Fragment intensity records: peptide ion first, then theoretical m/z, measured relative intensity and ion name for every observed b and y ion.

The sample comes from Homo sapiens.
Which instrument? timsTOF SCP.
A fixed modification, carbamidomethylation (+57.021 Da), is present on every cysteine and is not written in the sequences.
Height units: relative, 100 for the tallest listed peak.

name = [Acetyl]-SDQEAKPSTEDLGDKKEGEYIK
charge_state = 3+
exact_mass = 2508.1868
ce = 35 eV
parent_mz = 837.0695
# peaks
- 497.782 | 100 "y8^2+"
- 502.178 | 72 "b4"
- 573.215 | 58 "b5"
- 640.348 | 67 "y11^2+"
- 762.383 | 79 "y13^2+"
- 904.949 | 38 "y16^2+"
- 1004.515 | 60 "y18^2+"
- 1109.584 | 39 "y9"
//

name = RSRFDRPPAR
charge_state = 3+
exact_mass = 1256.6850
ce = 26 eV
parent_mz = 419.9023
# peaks
- 298.685 | 70 "y5^2+"
- 331.672 | 100 "b5^2+"
- 343.209 | 30 "y3"
- 409.723 | 34 "b6^2+"
- 429.733 | 68 "y7^2+"
- 440.262 | 70 "y4"
- 542.294 | 61 "b9^2+"
- 547.310 | 39 "b4"
- 551.299 | 42 "y9^2+"
- 596.363 | 32 "y5"
- 662.337 | 23 "b5"
- 818.438 | 48 "b6"
//

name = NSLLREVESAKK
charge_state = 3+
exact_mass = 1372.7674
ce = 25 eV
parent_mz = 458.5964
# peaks
- 315.166 | 58 "b3"
- 357.201 | 83 "b6^2+"
- 433.277 | 42 "y4"
- 473.769 | 57 "y8^2+"
- 530.311 | 96 "y9^2+"
- 562.320 | 72 "y5"
- 586.854 | 91 "y10^2+"
- 630.370 | 100 "y11^2+"
- 713.394 | 68 "b6"
- 812.462 | 65 "b7"
- 1099.574 | 19 "b10"
//

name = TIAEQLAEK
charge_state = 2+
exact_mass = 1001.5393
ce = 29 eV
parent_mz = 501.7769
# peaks
- 276.155 | 18 "y2"
- 286.176 | 13 "b3"
- 347.193 | 33 "y3"
- 415.219 | 10 "b4"
- 460.277 | 26 "y4"
- 543.277 | 6 "b5"
- 588.335 | 35 "y5"
- 717.378 | 40 "y6"
- 727.398 | 6 "b7"
- 788.415 | 100 "y7"
- 901.499 | 12 "y8"
//

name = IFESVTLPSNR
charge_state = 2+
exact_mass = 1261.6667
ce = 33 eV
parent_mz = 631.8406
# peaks
- 261.160 | 83 "b2"
- 376.194 | 47 "y3"
- 390.202 | 100 "b3"
- 473.247 | 85 "y4"
- 586.331 | 58 "y5"
- 677.350 | 80 "b6"
- 687.378 | 76 "y6"
- 786.447 | 8 "y7"
- 873.479 | 88 "y8"
- 1002.521 | 31 "y9"
- 1149.590 | 41 "y10"
//

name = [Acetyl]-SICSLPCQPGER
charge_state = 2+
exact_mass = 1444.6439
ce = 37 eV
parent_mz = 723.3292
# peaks
- 304.162 | 100 "y2"
- 490.197 | 44 "b4"
- 746.325 | 58 "y6"
- 956.462 | 82 "y8"
- 1043.494 | 58 "y9"
- 1142.497 | 32 "b10"
//

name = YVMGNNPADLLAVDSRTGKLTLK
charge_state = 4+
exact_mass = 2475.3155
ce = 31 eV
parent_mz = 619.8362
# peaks
- 361.245 | 25 "y3"
- 474.329 | 38 "y4"
- 502.317 | 43 "y9^2+"
- 559.830 | 42 "y10^2+"
- 565.244 | 22 "b5"
- 609.364 | 42 "y11^2+"
- 644.883 | 47 "y12^2+"
- 679.287 | 27 "b6"
- 701.425 | 100 "y13^2+"
- 757.967 | 39 "y14^2+"
- 815.480 | 60 "y15^2+"
- 850.999 | 46 "y16^2+"
- 899.525 | 46 "y17^2+"
- 962.404 | 23 "b9"
//

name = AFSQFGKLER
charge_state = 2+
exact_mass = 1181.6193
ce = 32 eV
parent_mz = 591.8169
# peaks
- 219.113 | 50 "b2"
- 304.162 | 49 "y2"
- 417.246 | 31 "y3"
- 434.203 | 57 "b4"
- 581.272 | 31 "b5"
- 602.362 | 100 "y5"
- 749.430 | 36 "y6"
- 877.489 | 34 "y7"
- 879.472 | 52 "b8"
- 964.521 | 24 "y8"
- 1008.515 | 16 "b9"
//

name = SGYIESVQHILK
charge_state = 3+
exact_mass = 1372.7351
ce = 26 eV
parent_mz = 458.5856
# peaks
- 308.124 | 100 "b3"
- 412.753 | 12 "y7^2+"
- 533.816 | 92 "y9^2+"
- 824.499 | 41 "y7"
- 953.541 | 38 "y8"
//

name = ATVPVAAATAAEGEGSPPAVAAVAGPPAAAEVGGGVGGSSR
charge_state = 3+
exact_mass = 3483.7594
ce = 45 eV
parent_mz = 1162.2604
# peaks
- 369.213 | 75 "b4"
- 406.204 | 52 "y4"
- 463.226 | 46 "y5"
- 468.282 | 35 "b5"
- 539.319 | 46 "b6"
- 562.294 | 47 "y6"
- 610.356 | 32 "b7"
- 619.316 | 38 "y7"
- 636.321 | 70 "y15^2+"
- 681.393 | 16 "b8"
- 684.847 | 85 "y16^2+"
- 713.358 | 70 "y17^2+"
- 733.359 | 62 "y9"
- 748.876 | 77 "y18^2+"
- 782.441 | 54 "b9"
- 798.410 | 54 "y19^2+"
- 832.427 | 56 "y10"
- 853.478 | 64 "b10"
- 918.982 | 46 "y22^2+"
- 961.470 | 43 "y11"
- 1032.507 | 32 "y12"
- 1051.553 | 100 "y25^2+"
- 1053.557 | 69 "b12"
- 1095.069 | 46 "y26^2+"
- 1103.544 | 40 "y13"
- 1123.580 | 79 "y27^2+"
- 1239.622 | 23 "b14"
- 1271.634 | 37 "y15"
- 1368.687 | 23 "y16"
- 1383.675 | 41 "b16"
//

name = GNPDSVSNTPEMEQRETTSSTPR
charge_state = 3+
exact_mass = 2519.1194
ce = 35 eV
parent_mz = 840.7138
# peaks
- 471.183 | 58 "b5"
- 570.252 | 61 "b6"
- 648.331 | 60 "y6"
- 657.284 | 67 "b7"
- 771.327 | 34 "b8"
- 824.883 | 74 "y14^2+"
- 872.374 | 7 "b9"
- 932.429 | 100 "y16^2+"
- 975.945 | 86 "y17^2+"
- 1025.479 | 73 "y18^2+"
- 1068.995 | 76 "y19^2+"
- 1126.508 | 52 "y20^2+"
- 1175.035 | 58 "y21^2+"
//

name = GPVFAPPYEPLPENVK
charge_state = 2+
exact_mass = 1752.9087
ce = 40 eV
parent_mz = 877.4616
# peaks
- 246.181 | 5 "y2"
- 254.150 | 9 "b3"
- 360.224 | 5 "y3"
- 401.218 | 14 "b4"
- 472.255 | 100 "b5"
- 489.267 | 9 "y4"
- 569.308 | 9 "b6"
- 586.320 | 14 "y5"
- 666.361 | 11 "b7"
- 796.456 | 4 "y7"
- 829.424 | 4 "b8"
- 925.499 | 8 "y8"
- 958.467 | 5 "b9"
- 1088.562 | 3 "y9"
- 1168.604 | 2 "b11"
- 1185.615 | 5 "y10"
- 1265.656 | 5 "b12"
- 1282.668 | 21 "y11"
- 1353.705 | 2 "y12"
- 1500.773 | 5 "y13"
//